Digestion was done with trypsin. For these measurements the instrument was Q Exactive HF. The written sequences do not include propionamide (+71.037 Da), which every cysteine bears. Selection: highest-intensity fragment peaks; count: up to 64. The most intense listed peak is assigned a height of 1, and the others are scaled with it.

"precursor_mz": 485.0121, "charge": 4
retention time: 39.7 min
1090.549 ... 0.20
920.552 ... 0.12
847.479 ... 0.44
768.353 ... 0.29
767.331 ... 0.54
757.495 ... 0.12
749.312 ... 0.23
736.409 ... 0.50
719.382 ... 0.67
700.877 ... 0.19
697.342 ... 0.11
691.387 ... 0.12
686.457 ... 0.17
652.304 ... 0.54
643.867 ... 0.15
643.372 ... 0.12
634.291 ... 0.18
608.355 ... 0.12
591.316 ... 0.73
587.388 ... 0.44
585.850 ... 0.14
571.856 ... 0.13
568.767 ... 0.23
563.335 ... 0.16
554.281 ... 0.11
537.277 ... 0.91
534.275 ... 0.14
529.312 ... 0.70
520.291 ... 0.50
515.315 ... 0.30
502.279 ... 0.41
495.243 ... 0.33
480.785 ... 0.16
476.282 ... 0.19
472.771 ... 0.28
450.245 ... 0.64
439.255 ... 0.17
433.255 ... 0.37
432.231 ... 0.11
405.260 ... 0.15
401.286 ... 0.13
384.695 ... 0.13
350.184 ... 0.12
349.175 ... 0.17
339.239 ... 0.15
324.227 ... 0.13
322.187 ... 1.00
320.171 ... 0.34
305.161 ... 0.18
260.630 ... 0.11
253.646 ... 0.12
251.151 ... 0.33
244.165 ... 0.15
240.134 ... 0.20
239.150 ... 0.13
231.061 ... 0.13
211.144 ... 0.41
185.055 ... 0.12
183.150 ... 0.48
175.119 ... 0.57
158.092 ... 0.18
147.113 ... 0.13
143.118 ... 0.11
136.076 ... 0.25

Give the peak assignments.
136.076 -> imm(Y) | 158.092 -> y1-NH3 | 175.119 -> y1 | 183.150 -> internal PL-CO | 211.144 -> internal PL | 231.061 -> internal DD | 260.630 -> y4-NH3++ | 305.161 -> y2-NH3 | 320.171 -> b2 | 322.187 -> y2 | 324.227 -> internal PLL | 339.239 -> internal KPL | 405.260 -> a3 | 433.255 -> b3 | 439.255 -> internal PLLD | 450.245 -> y3 | 472.771 -> b8++ | 502.279 -> b4-H2O | 520.291 -> b4 | 529.312 -> b9++ | 537.277 -> y4 | 554.281 -> internal PLLDD | 585.850 -> b10++ | 634.291 -> y5-H2O | 643.372 -> b11++ | 652.304 -> y5 | 691.387 -> a6 | 700.877 -> b12++ | 719.382 -> b6 | 767.331 -> y6 | 847.479 -> b7 | 1090.549 -> y9

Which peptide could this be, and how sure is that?
#1 RYLSAQKPLLDDSQFR, probability 0.99

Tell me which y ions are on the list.
y1, y2, y3, y4, y5, y6 and y9.